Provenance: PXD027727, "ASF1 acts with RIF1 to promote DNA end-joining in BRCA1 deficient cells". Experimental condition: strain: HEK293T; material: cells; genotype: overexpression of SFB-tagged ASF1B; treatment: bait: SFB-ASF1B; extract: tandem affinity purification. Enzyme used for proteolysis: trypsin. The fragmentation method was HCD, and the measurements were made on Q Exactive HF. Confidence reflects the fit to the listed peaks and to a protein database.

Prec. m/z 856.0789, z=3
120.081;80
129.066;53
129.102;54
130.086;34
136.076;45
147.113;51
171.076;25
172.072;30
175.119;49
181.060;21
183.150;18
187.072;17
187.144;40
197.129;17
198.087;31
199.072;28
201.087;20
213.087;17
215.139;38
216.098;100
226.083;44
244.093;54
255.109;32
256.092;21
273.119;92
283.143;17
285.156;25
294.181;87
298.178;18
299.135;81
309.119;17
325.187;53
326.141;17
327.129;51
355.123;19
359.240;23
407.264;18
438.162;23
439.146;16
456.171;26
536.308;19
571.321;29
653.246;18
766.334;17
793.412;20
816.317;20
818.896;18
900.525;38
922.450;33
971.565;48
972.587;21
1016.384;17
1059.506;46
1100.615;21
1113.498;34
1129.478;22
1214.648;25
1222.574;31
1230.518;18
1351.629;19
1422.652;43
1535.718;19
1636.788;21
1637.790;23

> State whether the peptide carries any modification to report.
No, none to report.

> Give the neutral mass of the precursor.
2565.215 Da, from (m/z − 1.00728) × 3.

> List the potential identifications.
#1 TNGAENETLTLAEYHEQEEIFK (confidence 99%)

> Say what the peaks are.
216.098,b2
273.119,b3
294.181,y2
120.081,immonium F
244.093,int(EN)
129.102,y1-H2O
129.066,int(GA)
147.113,y1
327.129,b4-NH3
1059.506,y8
136.076,immonium Y
226.083,int(EN-H2O)
1422.652,y11
187.144,int(TL-CO)
215.139,int(TL)
130.086,y1-NH3
922.450,y7
255.109,b3-H2O
198.087,b2-H2O
1222.574,y9
172.072,int(NG)
199.072,b2-NH3
456.171,b5-NH3
1637.790,y13 13C
256.092,b3-NH3
1636.788,y13
793.412,y6
201.087,int(AE)
1351.629,y10
536.308,y4
407.264,y3
818.896,y13 2+
197.129,int(TL-H2O)
326.141,b4-H2O

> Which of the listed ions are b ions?
b2 and b3.

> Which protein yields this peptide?
Isoform 2 of Serine/threonine-protein kinase tousled-like 2 (TLK2, Q86UE8-2), residues 367 to 388; it is shared, with other genes numbering 1.